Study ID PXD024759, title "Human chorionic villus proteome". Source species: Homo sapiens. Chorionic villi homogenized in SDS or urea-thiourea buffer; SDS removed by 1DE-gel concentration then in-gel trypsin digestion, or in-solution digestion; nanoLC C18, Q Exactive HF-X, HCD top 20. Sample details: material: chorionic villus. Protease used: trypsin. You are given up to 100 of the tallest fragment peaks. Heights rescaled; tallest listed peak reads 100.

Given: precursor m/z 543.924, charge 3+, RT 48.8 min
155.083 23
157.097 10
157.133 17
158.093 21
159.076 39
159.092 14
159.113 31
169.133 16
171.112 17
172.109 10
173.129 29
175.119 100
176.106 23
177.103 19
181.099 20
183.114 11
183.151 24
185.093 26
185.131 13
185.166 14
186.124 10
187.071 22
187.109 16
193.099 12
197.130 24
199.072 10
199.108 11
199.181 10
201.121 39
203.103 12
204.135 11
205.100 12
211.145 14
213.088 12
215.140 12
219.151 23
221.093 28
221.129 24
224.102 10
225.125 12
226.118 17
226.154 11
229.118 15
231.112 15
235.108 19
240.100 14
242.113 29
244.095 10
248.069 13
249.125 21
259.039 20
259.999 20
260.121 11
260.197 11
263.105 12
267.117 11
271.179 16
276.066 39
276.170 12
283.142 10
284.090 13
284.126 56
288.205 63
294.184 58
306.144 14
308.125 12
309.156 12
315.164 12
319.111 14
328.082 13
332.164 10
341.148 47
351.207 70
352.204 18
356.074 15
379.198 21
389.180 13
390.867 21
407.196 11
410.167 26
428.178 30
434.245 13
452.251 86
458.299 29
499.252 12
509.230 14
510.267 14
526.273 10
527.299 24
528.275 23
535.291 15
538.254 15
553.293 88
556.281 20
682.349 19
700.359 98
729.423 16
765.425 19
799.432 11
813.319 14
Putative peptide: DC[+57.0215]KPGEGSVFTTGFK
Conf.: high
Molecular formula: C71H108N18O24S
Theoretical neutral mass: 1628.7505 Da
Share of listed intensity explained: 34%
Bond coverage: 7 of 14
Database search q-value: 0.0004
Observed mass: 1628.750 Da
Stretches of unproven order: D1-C2, K3-S8, F14-K15
Ions assigned:
y_3^2 176.106
int(GEG) 244.095
a_2 248.069
b_2 276.066
y_2-H2O 276.170
int(PGE) 284.126
y_2 294.184
int(TGF) 306.144
int(PGEG) 341.148
y_3 351.207
int(FTTG) 407.196
int(PGEGS) 428.178
y_4-H2O 434.245
y_4 452.251
y_5-H2O 535.291
precursor-NH3^3 538.254
y_5 553.293
y_11-H2O^2 556.281
y_6-H2O 682.349
y_6 700.359
y_7 799.432
b_8-H2O 813.319